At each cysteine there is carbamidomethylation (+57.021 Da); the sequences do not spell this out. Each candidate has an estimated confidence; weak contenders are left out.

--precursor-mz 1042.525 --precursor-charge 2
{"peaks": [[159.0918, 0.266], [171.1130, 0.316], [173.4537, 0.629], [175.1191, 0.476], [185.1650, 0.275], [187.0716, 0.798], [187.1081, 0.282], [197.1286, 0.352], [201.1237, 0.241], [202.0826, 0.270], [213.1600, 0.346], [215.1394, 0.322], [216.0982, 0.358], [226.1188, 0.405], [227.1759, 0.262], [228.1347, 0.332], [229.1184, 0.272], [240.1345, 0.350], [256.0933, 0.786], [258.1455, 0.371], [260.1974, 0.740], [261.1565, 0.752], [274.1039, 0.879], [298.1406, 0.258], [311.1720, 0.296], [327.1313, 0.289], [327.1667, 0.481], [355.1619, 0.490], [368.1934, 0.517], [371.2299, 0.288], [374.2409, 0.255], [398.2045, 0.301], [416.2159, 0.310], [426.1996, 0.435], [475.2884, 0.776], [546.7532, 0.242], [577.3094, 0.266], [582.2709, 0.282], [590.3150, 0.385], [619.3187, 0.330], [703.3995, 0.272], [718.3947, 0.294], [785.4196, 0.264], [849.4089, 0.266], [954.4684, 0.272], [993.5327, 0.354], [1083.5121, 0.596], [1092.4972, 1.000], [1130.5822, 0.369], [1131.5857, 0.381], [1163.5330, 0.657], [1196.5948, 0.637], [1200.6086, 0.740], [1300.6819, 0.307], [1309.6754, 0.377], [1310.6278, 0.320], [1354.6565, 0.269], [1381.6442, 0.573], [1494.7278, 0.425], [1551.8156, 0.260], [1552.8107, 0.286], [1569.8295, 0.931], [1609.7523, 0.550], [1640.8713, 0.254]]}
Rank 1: YGITREEQDAFALDSQLK
ID confidence: good
Explained intensity: 24% | Bond coverage: 7 of 17 | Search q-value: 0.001 | Protein match: Acetyl-CoA C-acetyltransferase (atoB, D5RE94) | Precursor neutral mass: 2083.035 Da | Order not fixed by the main ion series: Y1-E7, Q8-D9, F11-A12, S15-Q16, L17-K18
Fragment ions:
mz,ion
260.1974,y(2)
475.2884,y(4)
590.3150,y(5)
703.3995,y(6)
849.4089,b(7)
1092.4972,b(9)
546.7532,b(9)^2
1163.5330,b(10)
582.2709,b(10)^2
1381.6442,b(12)
1494.7278,b(13)
1609.7523,b(14)
371.2299,y(3)-NH3
Probable co-eluting peptide: GESVAAPTAGLHFTEELLNK, charge 2, m/z 1042.54; its peaks: b(2) 187.0716, y(2) 261.1565, b(3) 274.1039, y(3) 374.2409, y(8) 993.5327, y(9) 1130.5822, y(14) 1569.8295, y(15) 1640.8713

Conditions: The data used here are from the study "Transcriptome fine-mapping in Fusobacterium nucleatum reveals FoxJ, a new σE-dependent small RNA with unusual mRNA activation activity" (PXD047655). The specimen is from Fusobacterium nucleatum subsp. nucleatum ATCC 23726. Sample conditions: strain: ATCC 23726; material: cells; genome: NZ_CP028109.1. Enzyme used for proteolysis: trypsin. These are HCD spectra acquired on Orbitrap Fusion.